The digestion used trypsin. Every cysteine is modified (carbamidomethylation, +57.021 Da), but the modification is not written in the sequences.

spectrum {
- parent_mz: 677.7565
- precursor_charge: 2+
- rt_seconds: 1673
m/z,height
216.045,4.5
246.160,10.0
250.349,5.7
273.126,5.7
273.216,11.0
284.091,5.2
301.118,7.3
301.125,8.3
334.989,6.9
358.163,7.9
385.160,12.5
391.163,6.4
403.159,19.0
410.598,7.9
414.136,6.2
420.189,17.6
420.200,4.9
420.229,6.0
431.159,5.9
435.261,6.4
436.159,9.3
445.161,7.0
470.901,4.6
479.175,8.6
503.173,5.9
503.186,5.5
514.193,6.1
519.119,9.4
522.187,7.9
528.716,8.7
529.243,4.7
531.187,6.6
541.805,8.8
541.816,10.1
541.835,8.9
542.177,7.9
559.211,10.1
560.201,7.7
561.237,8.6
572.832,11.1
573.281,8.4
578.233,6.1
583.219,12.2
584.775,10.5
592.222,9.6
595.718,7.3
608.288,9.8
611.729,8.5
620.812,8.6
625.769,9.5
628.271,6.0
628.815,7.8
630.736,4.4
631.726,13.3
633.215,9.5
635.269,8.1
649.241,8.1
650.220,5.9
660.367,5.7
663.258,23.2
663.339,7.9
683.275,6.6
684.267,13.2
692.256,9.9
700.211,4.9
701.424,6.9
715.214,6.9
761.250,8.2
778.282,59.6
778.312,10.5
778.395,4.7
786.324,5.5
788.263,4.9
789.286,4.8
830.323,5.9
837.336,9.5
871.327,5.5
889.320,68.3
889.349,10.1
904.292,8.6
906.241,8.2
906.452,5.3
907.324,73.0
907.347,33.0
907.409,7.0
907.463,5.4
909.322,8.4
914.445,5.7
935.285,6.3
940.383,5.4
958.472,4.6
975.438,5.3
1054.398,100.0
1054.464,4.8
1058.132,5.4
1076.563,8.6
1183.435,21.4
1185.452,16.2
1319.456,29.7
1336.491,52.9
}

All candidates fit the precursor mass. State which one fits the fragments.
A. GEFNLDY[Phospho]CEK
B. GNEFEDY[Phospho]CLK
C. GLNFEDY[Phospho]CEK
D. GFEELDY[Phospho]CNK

B
Match counts for b and y ions: 2 for A, 11 for B, 1 for C and 1 for D.

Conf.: 99%
Marked peaks: {"1054.398": "y7", "907.324": "y6", "889.320": "y6-H2O", "778.282": "y5", "663.258": "y4", "1183.435": "y8", "583.219": "y8-H2O++", "559.211": "b5-H2O", "692.256": "b6", "592.222": "y8++", "761.250": "y5-NH3", "649.241": "y9++", "560.201": "b5-NH3", "301.118": "b3", "445.161": "y6-H2O++", "391.163": "int. NEF", "935.285": "b7", "420.229": "y3", "431.159": "b4-NH3", "284.091": "b3-NH3"}